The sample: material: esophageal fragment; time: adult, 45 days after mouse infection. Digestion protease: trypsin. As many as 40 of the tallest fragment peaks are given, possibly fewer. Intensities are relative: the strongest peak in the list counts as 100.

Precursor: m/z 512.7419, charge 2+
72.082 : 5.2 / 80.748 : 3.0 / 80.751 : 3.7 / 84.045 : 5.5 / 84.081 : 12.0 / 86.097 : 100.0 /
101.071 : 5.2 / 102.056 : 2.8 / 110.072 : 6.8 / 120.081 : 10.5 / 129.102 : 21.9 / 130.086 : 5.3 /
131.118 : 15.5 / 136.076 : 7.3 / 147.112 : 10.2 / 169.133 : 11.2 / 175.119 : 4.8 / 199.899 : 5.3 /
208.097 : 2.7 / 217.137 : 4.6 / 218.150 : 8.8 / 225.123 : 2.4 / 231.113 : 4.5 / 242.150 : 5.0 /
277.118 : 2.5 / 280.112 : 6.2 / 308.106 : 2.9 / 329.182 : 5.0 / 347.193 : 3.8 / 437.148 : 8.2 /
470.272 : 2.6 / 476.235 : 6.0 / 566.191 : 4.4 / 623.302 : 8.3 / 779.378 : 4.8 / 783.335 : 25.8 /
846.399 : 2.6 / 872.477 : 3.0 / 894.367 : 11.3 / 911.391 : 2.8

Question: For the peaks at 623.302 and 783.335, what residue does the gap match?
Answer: Observed difference: 160.033. Matching residue: cysteine (C) with carbamidomethylation. Residue mass: 160.031.

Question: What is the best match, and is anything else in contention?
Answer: IQC[Carbamidomethyl]FEEAK
Reliability: very strong

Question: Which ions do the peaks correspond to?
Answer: 84.05 E-H2O immonium, 84.08 K-NH3 immonium, 86.10 L/I immonium, 101.07 Q immonium, 102.06 E immonium, 120.08 F immonium, 129.10 y1-H2O+, 130.09 y1-NH3+, 147.11 y1+, 218.15 y2+, 225.12 b2-NH3+, 242.15 b2+, 277.12 FE internal, 280.11 C[Carbamidomethyl]F-CO internal, 308.11 C[Carbamidomethyl]F internal, 329.18 y3-H2O+, 347.19 y3+, 437.15 C[Carbamidomethyl]FE internal, 476.24 y4+, 566.19 C[Carbamidomethyl]FEE internal, 623.30 y5+, 783.34 y6+, 894.37 y7-NH3+, 911.39 y7+

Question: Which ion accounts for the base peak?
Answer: For m/z 86.097, the assignment is L/I immonium: the immonium ion of leucine or isoleucine.